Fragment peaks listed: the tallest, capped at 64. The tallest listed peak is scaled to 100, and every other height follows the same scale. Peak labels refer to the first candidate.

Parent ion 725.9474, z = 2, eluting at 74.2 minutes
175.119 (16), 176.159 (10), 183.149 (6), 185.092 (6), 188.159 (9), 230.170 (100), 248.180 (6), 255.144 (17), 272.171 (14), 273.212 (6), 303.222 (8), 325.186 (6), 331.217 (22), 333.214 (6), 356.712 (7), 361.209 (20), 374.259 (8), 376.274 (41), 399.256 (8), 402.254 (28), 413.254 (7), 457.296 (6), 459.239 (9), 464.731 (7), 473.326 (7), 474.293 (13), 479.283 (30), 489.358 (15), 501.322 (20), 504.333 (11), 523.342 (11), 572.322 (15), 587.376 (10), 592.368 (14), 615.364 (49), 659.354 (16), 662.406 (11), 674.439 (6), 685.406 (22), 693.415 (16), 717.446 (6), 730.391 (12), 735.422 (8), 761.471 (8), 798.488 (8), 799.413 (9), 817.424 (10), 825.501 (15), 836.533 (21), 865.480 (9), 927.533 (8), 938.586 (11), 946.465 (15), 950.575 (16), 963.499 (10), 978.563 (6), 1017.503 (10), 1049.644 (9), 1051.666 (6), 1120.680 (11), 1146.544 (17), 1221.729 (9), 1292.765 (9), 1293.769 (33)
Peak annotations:
175.12 → y1+
272.17 → y2+
836.53 → y7+
950.58 → y8+
1049.64 → y9+
1120.68 → y10+
331.22 → b1+
402.25 → b2+
501.32 → b3+
615.36 → b4+
825.50 → b6+
938.59 → b7+
1051.67 → b8+
255.14 → y2-NH3+
303.22 → a1+
374.26 → a2+
473.33 → a3+
325.19 → internal-NPI
230.17 → tag ion
Leading candidate: (+229.16)-TAVNPILLQPR (high, 99%)
Mods: a TMT 6/10/11-plex tag on the N-terminus | Chemical formula: C63[13C]4H116N17[15N]O17 | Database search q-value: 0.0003 | Source protein: Probable cytochrome P450 12e1, mitochondrial (Cyp12e1, Q9VGZ0)

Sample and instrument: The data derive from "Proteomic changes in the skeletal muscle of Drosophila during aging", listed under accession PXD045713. This sample is of Drosophila melanogaster origin. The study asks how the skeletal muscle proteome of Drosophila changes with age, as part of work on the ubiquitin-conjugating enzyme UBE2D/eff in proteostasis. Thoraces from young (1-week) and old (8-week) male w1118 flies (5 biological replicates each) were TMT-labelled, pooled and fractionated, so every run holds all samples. Sample details: run type: fraction series; strain: w1118; material: thorax (skeletal muscle), male; mixed conditions: age 1 week and 8 weeks; fraction: 4. Protease: trypsin. MS/MS on Orbitrap Fusion, fragmentation by HCD.